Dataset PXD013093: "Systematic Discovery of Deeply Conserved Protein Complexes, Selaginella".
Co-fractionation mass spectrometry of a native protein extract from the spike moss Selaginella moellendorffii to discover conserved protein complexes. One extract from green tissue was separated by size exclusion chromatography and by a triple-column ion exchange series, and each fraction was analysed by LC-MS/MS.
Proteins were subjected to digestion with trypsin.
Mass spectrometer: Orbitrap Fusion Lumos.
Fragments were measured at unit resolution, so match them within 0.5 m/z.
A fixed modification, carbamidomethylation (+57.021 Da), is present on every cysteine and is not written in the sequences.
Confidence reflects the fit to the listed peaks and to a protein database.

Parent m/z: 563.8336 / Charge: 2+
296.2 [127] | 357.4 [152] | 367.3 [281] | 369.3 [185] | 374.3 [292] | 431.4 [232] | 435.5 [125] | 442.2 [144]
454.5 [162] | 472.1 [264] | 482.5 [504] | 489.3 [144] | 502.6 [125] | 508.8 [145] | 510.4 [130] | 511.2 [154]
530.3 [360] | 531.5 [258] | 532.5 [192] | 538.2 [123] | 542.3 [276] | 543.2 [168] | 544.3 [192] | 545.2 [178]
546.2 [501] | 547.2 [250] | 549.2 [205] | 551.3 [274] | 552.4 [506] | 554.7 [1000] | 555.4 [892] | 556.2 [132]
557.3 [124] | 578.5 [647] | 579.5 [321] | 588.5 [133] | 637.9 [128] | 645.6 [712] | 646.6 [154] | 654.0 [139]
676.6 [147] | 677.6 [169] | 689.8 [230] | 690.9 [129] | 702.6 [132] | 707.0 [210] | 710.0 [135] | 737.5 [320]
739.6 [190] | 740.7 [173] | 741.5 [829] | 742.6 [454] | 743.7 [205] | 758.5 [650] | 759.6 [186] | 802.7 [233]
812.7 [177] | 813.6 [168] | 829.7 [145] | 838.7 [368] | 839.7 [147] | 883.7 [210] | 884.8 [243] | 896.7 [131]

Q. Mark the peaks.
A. 588.5 y6, 645.6 y7 +G, 758.5 y8 +L, 829.7 y9 +A, 472.1 y10 2+ +L, 369.3 b4, 482.5 b5 +L, 739.6 b8 +GEA, 838.7 b9 +V, 454.5 a5, 554.7 p-H2O 2+, 646.6 y7 M+1, 759.6 y8 M+1, 839.7 b9 M+1

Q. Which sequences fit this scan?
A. {"ALLALGEAVGGR": "very strong"}

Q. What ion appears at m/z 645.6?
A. mz=645.6; ion=y7; description=the last 7 residues (GEAVGGR), charge 1+